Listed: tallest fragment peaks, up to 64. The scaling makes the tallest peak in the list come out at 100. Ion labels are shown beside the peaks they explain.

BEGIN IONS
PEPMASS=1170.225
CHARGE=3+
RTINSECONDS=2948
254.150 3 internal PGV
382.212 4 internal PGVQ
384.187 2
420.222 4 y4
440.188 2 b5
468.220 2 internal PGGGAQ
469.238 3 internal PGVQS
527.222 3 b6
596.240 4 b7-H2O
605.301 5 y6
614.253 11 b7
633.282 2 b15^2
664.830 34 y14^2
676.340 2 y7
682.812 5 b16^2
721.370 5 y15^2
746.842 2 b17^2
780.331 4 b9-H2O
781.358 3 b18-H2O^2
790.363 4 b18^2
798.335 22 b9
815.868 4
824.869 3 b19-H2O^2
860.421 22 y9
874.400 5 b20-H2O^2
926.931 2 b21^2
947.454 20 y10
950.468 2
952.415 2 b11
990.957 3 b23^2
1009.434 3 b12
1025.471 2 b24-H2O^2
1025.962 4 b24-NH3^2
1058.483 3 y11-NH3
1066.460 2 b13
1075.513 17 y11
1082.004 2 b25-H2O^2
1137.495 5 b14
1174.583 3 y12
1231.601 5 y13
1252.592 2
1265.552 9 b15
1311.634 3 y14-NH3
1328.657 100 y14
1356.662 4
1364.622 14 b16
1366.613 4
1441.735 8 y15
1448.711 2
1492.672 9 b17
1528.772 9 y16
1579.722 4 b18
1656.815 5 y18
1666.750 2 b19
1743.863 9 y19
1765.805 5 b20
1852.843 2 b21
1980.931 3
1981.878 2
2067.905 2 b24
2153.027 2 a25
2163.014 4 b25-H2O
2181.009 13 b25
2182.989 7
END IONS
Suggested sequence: HGASSSSPSPGGGAQVQSSVSGASLPGVQSPSAGQSASR
ID confidence: confident
Formula: C141H230N48O57 | Monoisotopic mass: 3507.6574 Da | Intensity explained: 93% | Bonds covered: 26 of 38 | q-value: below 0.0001 | Source protein: Ubinuclein-1 (Ubn1, Q4G0F8) | Protein positions: 911-949 | Protein's organism: Mus musculus | Measured neutral mass: 3507.653 Da | Stretches of unproven order: H1-S5, P8-S9, P10-G11, G22-A23, P31-S32, G34-Q35, S36-R39

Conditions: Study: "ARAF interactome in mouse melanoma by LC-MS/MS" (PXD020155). The sample was taken from Mus musculus. Sample details: strain: NRAS-mutated mouse melanoma cells; material: cultured melanoma cells; medium: HAM F-12 with 10% fetal bovine serum; extract: anti-ARAF immunoprecipitation, on-bead tryptic digest. The protease used was trypsin. Setup: Q Exactive HF-X, HCD.